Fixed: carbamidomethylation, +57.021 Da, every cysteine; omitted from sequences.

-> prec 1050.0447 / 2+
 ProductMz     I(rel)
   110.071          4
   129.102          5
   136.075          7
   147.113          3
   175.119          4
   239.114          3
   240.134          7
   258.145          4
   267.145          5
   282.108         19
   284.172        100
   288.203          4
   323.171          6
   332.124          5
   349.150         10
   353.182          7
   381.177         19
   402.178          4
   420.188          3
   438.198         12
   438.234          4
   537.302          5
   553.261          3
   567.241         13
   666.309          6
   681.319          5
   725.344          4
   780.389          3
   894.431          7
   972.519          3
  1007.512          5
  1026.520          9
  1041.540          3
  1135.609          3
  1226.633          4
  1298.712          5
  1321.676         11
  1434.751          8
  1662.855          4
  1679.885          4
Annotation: none made
Possible peptides: no peptide assigned
Observed mass: 2098.075 Da

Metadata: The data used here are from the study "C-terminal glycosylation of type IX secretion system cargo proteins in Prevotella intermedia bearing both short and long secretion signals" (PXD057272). Sample origin: Prevotella intermedia ATCC 25611 = DSM 20706. Experimental condition: strain: ATCC 25611; medium: brain-heart infusion and tryptic soy broth with hemin, vitamin K and cysteine; time: 24 h growth. Peptides were produced with trypsin as the protease. Spectra from Orbitrap Fusion Lumos.